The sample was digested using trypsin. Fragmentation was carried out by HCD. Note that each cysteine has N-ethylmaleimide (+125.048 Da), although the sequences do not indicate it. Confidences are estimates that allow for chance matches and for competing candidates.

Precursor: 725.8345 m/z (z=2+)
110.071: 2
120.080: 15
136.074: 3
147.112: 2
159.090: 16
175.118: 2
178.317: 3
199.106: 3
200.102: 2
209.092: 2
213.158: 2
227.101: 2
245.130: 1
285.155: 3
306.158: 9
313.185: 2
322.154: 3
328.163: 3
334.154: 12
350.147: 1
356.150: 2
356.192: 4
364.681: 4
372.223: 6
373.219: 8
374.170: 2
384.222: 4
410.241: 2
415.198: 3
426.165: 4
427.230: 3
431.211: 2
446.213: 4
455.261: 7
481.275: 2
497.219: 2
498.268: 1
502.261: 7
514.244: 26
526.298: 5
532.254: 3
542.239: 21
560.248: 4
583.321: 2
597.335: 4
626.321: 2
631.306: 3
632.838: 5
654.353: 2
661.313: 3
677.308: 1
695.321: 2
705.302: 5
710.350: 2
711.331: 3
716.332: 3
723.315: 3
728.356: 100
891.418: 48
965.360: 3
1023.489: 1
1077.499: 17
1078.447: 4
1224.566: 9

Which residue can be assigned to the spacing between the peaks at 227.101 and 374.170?
The distance between the peaks is 147.069, which fits the residue mass of phenylalanine (F), 147.068.

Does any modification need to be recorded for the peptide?
The answer is no.

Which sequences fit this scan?
EPFWYPEEPTR
Conf.: confident, 99%

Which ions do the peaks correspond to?
  120.080 immonium F
  136.074 immonium Y
  159.090 immonium W
  175.118 y1
  199.106 a2
  209.092 b2-H2O
  227.101 b2
  245.130 int(PF)
  306.158 int(FW-CO)
  322.154 int(WY-CO)
  334.154 int(FW)
  350.147 int(WY)
  356.192 y3-NH3
  364.681 y6++
  373.219 y3
  374.170 b3
  446.213 y7++
  497.219 int(FWY)
  502.261 y4
  532.254 a4
  542.239 b4-H2O
  560.248 b4
  631.306 y5
  661.313 y10++
  695.321 a5
  705.302 b5-H2O
  710.350 y6-H2O
  711.331 y6-NH3
  723.315 b5
  728.356 y6
  891.418 y7
  1077.499 y8
  1078.447 b8
  1224.566 y9